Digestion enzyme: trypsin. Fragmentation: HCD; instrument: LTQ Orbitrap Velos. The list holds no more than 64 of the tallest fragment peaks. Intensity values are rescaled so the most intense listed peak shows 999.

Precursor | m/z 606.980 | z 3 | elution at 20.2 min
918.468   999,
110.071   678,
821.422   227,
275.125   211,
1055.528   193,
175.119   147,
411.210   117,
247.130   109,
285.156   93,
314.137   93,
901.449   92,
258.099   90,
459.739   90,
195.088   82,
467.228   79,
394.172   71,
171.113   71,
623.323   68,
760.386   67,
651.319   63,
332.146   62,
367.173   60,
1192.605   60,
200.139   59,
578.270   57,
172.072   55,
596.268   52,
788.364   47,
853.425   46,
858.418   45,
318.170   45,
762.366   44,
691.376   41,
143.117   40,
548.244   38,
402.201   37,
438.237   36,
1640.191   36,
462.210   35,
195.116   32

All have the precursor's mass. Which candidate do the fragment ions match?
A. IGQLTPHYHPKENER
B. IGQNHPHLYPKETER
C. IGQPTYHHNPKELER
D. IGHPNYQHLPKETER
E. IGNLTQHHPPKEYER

E, IGNLTQHHPPKEYER. Matched b and y ion counts: 3 for A, 3 for B, 3 for C, 3 for D and 11 for E.

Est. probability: 99%
Fragment ions: 110.07 = immonium H; 143.12 = a2; 171.11 = b2; 172.07 = internal GN; 175.12 = y1; 247.13 = internal HH-CO; 275.13 = internal HH; 285.16 = b3; 367.17 = internal TQH; 411.21 = y6++; 459.74 = y7++; 467.23 = y3; 596.27 = y4; 821.42 = y6; 853.43 = y14++; 918.47 = y7; 1055.53 = y8